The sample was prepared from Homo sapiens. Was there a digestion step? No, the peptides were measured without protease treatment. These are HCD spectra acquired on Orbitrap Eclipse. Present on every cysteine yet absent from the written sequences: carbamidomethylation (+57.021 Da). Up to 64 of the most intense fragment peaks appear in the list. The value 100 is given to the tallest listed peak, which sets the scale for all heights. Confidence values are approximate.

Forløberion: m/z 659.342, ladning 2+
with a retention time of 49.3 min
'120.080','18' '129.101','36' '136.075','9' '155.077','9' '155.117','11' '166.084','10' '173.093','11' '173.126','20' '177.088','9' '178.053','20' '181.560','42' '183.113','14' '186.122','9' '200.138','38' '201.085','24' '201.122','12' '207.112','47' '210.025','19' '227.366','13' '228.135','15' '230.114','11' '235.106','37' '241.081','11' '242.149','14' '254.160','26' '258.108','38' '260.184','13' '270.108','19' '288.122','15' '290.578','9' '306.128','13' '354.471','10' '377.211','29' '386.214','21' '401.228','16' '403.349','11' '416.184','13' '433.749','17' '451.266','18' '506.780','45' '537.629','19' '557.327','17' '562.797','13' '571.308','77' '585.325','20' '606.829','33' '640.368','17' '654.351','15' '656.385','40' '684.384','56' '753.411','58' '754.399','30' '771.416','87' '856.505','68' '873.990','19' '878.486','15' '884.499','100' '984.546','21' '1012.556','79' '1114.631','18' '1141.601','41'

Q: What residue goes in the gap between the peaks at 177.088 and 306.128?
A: The observed gap, 129.040, agrees with the residue mass of glutamate (E), 129.043.

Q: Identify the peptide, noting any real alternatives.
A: PRFPSVSLQEAS (confidence 99%)

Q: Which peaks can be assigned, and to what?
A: b8 = 884.499, b7 = 771.416, b9 = 1012.556, b10^2 = 571.308, a8 = 856.505, b7-H2O = 753.411, b6 = 684.384, b9^2 = 506.780, b10 = 1141.601, a6 = 656.385, int. QE = 258.108, b11^2 = 606.829, b7-NH3 = 754.399, b7-H2O^2 = 377.211, b2 = 254.160, b7^2 = 386.214, b5 = 585.325, immonium F = 120.080, b8-H2O^2 = 433.749, b3 = 401.228, y3-H2O = 288.122, int. SL-H2O = 183.113, int. LQ = 242.149, b10-NH3^2 = 562.797, y4-H2O = 416.184, y3 = 306.128, int. SL = 201.122, int. QE-CO = 230.114, y2 = 177.088